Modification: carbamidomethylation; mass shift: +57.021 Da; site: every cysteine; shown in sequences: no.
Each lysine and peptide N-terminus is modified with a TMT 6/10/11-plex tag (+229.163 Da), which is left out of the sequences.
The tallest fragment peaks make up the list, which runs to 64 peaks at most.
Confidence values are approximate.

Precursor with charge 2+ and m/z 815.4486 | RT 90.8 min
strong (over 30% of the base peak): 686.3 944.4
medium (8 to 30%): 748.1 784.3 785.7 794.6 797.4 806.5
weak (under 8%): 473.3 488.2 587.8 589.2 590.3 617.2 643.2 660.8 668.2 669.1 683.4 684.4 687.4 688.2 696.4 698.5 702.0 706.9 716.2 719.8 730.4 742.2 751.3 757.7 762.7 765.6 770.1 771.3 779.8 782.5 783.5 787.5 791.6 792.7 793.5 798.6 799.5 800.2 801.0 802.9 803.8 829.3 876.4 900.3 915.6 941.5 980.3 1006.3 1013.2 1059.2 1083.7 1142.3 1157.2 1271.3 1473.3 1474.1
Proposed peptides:
1) EEELVDPLTTVR (prob. 0.99)
Modifications: only the fixed ones; Molecular formula: C68[13C]4H121N16[15N]O25; Theoretical neutral mass: 1628.8824 Da; Protein's organism: Mus musculus; Neutral mass: 1628.883 Da
Fragment matches: b_6 (944.4), y_6 (686.3), p-H2O 2+ (806.5), y_7-NH3 (784.3), b_4 (730.4), y_7-H2O (783.5), y_6 13C (687.4), b_3 (617.2), b_5 (829.3), b_2 (488.2), y_8 (900.3), y_6-H2O (668.2)

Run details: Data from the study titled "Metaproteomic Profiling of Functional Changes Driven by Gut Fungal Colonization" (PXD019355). The material is from Mus musculus. Recorded for this sample: material: jejunal tissue. Proteins were cut into peptides with trypsin. Data were collected with CID fragmentation on Orbitrap Fusion Lumos. Fragments were measured at unit resolution, so match them within 0.5 m/z.